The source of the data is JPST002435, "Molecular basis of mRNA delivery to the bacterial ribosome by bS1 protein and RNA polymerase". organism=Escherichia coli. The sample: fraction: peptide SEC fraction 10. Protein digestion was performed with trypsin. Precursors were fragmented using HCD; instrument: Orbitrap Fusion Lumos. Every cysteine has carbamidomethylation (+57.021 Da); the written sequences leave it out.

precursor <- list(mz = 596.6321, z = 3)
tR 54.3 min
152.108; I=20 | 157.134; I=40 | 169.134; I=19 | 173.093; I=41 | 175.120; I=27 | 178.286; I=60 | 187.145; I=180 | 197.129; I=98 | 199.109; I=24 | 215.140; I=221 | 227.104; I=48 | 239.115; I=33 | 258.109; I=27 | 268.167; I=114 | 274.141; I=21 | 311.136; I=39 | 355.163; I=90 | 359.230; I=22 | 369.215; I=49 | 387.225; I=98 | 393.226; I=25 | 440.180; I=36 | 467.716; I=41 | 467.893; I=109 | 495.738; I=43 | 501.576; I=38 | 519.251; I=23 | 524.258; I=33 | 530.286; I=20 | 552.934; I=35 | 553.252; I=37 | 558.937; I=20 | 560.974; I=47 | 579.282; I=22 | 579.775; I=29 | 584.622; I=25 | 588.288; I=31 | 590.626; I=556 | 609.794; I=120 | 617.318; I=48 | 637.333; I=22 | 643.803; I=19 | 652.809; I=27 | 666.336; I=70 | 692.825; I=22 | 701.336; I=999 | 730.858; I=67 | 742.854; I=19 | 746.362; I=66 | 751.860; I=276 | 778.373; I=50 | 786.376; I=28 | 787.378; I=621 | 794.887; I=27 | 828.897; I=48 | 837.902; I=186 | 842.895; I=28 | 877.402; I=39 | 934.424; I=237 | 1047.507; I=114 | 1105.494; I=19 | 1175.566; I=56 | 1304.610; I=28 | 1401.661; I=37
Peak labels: 701.336 y12^2; 787.378 y14^2; 590.626 precursor-H2O^3; 751.860 y13^2; 934.424 y8; 215.140 b2; 837.902 y15^2; 187.145 a2; 1047.507 y9; 268.167 b3-H2O; 387.225 b4; 197.129 b2-H2O; 355.163 PEQ internal; 746.362 y6; 1175.566 y10; 778.373 y14-H2O^2; 369.215 b4-H2O; 617.318 y5; 227.104 PE internal; 828.897 y15-H2O^2; 173.093 TA internal; 467.716 y8^2; 877.402 y7; 501.576 y13^3; 1401.661 y12; 524.258 y9^2; 588.288 y10^2; 579.775 y10-NH3^2; 1304.610 y11; 652.809 y11^2; 258.109 EQ internal; 175.120 y1; 393.226 y3; 199.109 TP internal; 692.825 y12-NH3^2; 359.230 a4; 579.282 y10-H2O^2; 274.141 TAT internal; 558.937 y15^3; 530.286 y4; 742.854 y13-H2O^2; 643.803 y11-H2O^2
Leading candidate: LTATPEQLGMESHFAR (prob. 99%)
Mods: none | Theoretical neutral mass: 1786.8672 Da | Source protein: RNA polymerase-associated protein RapA (rapA, P60241) | Location: 312-327 | Taxon: Escherichia coli | Precursor neutral mass: 1786.874 Da